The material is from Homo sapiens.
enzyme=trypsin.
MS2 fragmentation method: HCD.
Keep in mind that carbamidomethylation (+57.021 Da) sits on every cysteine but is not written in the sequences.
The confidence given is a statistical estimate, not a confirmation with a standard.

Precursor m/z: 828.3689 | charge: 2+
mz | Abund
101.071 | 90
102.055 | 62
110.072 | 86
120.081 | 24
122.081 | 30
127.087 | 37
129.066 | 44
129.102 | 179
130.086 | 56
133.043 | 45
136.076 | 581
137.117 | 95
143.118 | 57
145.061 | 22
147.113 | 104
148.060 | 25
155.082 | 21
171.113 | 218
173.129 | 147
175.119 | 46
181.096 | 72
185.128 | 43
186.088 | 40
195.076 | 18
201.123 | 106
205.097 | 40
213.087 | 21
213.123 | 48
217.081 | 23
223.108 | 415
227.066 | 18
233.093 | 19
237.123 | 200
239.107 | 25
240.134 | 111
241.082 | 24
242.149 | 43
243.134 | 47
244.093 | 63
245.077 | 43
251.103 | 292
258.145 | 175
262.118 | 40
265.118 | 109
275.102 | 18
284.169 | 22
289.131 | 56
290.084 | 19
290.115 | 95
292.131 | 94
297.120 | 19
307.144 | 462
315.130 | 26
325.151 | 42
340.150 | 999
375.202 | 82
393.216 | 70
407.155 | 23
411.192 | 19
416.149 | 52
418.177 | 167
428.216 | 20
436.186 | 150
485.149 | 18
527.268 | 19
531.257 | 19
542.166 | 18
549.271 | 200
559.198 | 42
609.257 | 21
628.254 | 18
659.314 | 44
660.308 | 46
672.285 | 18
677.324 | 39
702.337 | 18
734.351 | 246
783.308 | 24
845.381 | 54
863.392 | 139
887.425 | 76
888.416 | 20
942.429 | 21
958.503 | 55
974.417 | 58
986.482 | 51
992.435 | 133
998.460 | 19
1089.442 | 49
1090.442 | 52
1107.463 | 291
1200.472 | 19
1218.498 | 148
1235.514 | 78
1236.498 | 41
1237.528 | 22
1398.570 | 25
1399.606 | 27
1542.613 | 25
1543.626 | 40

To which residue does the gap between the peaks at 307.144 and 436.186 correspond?
The step is 129.042; glutamate (E) has residue mass 129.043 and matches it.

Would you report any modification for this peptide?
The answer is no.

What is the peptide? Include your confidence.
{"IGSYQDEEGQLECK": "very high"}

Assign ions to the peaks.
Imm-Y	136.076
y2	307.144
internal SY-CO	223.108
internal SY	251.103
b10	1107.463
y6	734.351
b2	171.113
b5	549.271
y1-H2O	129.102
b3	258.145
y3-H2O	418.177
y3	436.186
y10-NH3	1218.498
y7	863.392
y8	992.435
b3-H2O	240.134
y1	147.113
y2-NH3	290.115
internal YQ	292.131
Imm-Q	101.071
y10	1235.514
internal QD	244.093
Imm-E	102.055
y8-H2O	974.417
a2	143.118
y1-NH3	130.086
y2-H2O	289.131
y7-H2O	845.381
b10-NH3	1090.442
b10-H2O	1089.442
internal LE	243.134
y5-NH3	660.308
Imm-C(cam)	133.043
y5-H2O	659.314
internal QL	242.149
internal DE	245.077
internal GQ	186.088
y5	677.324
internal EGQ	315.130
y11	1398.570
internal DE-CO	217.081
internal YQD	407.155
internal GS	145.061
y10-H2O++	609.257
internal EGQL	428.216
b5-H2O	531.257
internal EGQ-H2O	297.120
internal SY-H2O	233.093
internal DE-H2O	227.066

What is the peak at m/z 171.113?
That's b2 at m/z 171.113, in other words the first 2 residues (IG), charge 1+.

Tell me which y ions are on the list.
y1, y2, y3, y5, y6, y7, y8, y10 and y11.

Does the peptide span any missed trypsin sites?
No missed cleavages.